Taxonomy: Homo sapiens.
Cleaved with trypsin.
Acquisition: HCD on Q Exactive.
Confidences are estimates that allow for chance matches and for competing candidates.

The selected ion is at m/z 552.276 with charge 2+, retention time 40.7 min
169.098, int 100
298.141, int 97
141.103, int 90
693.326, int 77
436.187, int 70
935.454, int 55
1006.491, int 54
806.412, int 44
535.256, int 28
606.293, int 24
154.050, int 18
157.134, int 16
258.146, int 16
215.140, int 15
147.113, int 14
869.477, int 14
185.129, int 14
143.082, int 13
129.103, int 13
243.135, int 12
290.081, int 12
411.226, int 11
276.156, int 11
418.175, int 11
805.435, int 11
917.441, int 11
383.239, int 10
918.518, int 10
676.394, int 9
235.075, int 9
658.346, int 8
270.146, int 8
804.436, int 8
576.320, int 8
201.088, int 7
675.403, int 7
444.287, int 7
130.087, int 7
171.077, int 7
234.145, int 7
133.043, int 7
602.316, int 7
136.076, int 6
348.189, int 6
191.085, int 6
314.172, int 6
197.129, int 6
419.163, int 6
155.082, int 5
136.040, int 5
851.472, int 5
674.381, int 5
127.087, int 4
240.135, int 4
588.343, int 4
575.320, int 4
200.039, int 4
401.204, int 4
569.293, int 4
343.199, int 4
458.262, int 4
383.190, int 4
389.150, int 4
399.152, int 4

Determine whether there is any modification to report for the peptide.
Yes. Modification entry: carbamidomethylation on C8.

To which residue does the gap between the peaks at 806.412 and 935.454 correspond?
The spacing of 129.042 matches glutamate (E), whose residue mass is 129.043.

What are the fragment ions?
169.098 b2 | 298.141 b3 | 141.103 a2 | 693.326 y6 | 436.187 y3 | 935.454 y8 | 1006.491 y9 | 806.412 y7 | 535.256 y4 | 606.293 y5 | 258.146 y2-H2O | 215.140 int EI-CO | 147.113 y1 | 129.103 y1-H2O | 243.135 int EI | 290.081 int C[+57.0215]E | 411.226 b4 | 276.156 y2 | 418.175 y3-H2O | 917.441 y8-H2O | 270.146 a3 | 201.088 int AE | 130.087 y1-NH3 | 133.043 immonium C(cam) | 314.172 int AEI | 419.163 y3-NH3 | 401.204 int AEIS | 569.293 b6 | 389.150 int VC[+57.0215]E

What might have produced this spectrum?
PAEISAVC[+57.0215]EK, confident

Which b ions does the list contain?
b2, b3, b4 and b6.

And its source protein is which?
Stimulator of interferon genes protein (STING1, Q86WV6), residues 141 to 150.